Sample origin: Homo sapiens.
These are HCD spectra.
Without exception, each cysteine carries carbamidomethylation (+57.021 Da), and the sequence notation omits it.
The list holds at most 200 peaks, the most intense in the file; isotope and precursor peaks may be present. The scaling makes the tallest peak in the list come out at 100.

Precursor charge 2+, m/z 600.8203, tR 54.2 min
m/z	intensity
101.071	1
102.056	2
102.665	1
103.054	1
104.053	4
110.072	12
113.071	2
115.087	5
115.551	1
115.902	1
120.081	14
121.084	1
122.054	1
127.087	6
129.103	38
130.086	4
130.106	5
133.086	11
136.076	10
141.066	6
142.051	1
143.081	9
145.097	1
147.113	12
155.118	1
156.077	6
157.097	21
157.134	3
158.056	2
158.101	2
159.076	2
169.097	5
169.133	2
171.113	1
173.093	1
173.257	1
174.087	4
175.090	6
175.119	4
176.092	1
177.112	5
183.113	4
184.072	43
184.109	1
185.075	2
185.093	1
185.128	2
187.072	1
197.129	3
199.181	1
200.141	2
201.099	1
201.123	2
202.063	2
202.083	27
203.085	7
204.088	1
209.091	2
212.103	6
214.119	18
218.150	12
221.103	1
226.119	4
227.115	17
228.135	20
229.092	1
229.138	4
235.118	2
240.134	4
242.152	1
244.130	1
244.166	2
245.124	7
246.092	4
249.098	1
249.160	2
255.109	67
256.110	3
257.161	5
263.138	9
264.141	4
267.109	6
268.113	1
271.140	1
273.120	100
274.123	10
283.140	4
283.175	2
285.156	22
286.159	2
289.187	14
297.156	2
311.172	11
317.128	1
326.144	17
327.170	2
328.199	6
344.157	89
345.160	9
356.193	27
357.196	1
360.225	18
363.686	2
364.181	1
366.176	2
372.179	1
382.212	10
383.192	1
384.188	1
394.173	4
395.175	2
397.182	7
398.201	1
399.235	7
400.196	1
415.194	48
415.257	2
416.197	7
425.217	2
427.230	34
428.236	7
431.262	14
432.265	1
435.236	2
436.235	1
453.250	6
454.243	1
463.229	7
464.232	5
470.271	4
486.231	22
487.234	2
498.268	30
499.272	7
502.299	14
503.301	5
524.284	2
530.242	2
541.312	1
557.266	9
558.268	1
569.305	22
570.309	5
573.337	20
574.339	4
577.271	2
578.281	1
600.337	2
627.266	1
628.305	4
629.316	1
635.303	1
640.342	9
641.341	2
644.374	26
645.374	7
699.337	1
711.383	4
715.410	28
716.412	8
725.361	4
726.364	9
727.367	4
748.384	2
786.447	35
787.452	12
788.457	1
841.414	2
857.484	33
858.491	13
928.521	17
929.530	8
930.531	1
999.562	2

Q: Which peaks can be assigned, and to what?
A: 147.113 [y1 +K], 218.150 [y2 +A], 289.187 [y3 +A], 360.225 [y4 +A], 431.262 [y5 +A], 502.299 [y6 +A], 573.337 [y7 +A], 644.374 [y8 +A], 715.410 [y9 +A], 786.447 [y10 +A], 857.484 [y11 +A], 928.521 [y12 +A], 999.562 [y13 +A], 202.083 [b2 +[Carbamyl]-SA], 273.120 [b3 +A], 344.157 [b4 +A], 415.194 [b5 +A], 486.231 [b6 +A], 557.266 [b7 +A], 628.305 [b8 +A], 699.337 [b9 +A], 841.414 [b11 +AA], 129.103 [y1-H2O], 130.086 [y1-NH3], 200.141 [y2-H2O], 201.123 [y2-NH3], 184.072 [b2-H2O], 255.109 [b3-H2O], 326.144 [b4-H2O], 397.182 [b5-H2O], 174.087 [a2], 245.124 [a3], 115.087 [internal AA-CO], 143.081 [internal AA], 214.119 [internal AAA], 285.156 [internal AAAA], 130.106 [y1-H2O 13C], 185.075 [b2-H2O 13C], 203.085 [b2 13C], 204.088 [b2 13C2], 256.110 [b3-H2O 13C], 274.123 [b3 13C], 286.159 [internal AAAA 13C], 345.160 [b4 13C], 416.197 [b5 13C], 432.265 [y5 13C], 487.234 [b6 13C], 503.301 [y6 13C], 558.268 [b7 13C], 574.339 [y7 13C], 645.374 [y8 13C], 716.412 [y9 13C], 787.452 [y10 13C], 788.457 [y10 13C2], 858.491 [y11 13C], 929.530 [y12 13C], 930.531 [y12 13C2]

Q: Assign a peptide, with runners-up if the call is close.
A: [Carbamyl]-SAAAAAAAAAAAAAK, near certain, 99%

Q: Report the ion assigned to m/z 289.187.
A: Ion: y3. m/z: 289.187. Corresponds to the last 3 residues (AAK), charge 1+.

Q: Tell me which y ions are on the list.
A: y1, y2, y3, y4, y5, y6, y7, y8, y9, y10, y11, y12 and y13.

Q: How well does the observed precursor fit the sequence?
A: That is an error of +0.2 ppm, since the calculated m/z is 600.8202.

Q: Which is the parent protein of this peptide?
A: Homeobox protein HMX3 (HMX3, A6NHT5), residues 60 to 74.